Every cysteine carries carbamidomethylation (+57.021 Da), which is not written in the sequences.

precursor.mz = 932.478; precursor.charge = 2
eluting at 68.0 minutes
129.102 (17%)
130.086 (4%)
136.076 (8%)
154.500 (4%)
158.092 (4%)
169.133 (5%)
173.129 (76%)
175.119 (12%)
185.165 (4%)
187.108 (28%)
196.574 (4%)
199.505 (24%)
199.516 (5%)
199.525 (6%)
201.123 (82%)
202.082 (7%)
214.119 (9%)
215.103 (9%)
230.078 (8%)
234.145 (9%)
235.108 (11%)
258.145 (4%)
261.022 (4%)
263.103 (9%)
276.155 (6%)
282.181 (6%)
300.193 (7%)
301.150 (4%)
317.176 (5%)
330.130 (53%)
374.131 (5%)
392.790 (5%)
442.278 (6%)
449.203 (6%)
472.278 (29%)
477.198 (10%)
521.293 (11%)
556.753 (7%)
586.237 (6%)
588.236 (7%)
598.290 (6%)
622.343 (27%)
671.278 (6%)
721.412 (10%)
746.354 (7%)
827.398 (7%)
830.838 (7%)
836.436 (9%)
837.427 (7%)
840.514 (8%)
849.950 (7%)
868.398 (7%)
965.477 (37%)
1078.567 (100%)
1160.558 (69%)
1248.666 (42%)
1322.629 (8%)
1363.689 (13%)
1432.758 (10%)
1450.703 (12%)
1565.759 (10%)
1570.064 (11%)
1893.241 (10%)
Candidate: SLVNSDGILEDVTSSISK
P(correct): 0.99
Alternative assignments: none
Chemical formula: C78H134N20O32 | Calculated mass: 1862.9473 Da | Matched intensity: 50% | Bond coverage: 11 of 17 | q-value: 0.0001 | Neutral mass: 1862.941 Da | Order not fixed by the main ion series: S1-L2, N4-S5, G7-I8, S14-I16, S17-K18
Peak labels:
mz,ion
129.102,y1-H2O
130.086,y1-NH3
173.129,a2
201.123,b2
202.082,internal NS
214.119,internal VN
234.145,y2
282.181,b3-H2O
300.193,b3
301.150,internal VNS
374.131,internal NSDG
521.293,y5
598.290,b6-H2O
622.343,y6
721.412,y7
836.436,y8
965.477,y9
1078.567,y10
1248.666,y12
1363.689,y13
Probable second peptide in the scan: DVDFLDPNDFNTPVEK [z=2] - b2 215.103, y2 276.155, b3 330.130, y4 472.278, b4 477.198, y10 1160.558

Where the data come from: Material from Schistosoma mansoni was analysed. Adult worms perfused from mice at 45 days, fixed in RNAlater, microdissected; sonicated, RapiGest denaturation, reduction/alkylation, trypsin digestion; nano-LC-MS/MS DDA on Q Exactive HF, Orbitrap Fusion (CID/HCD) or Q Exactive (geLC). The sample: material: esophageal fragment; time: adult, 45 days after mouse infection. The proteins had been digested by trypsin.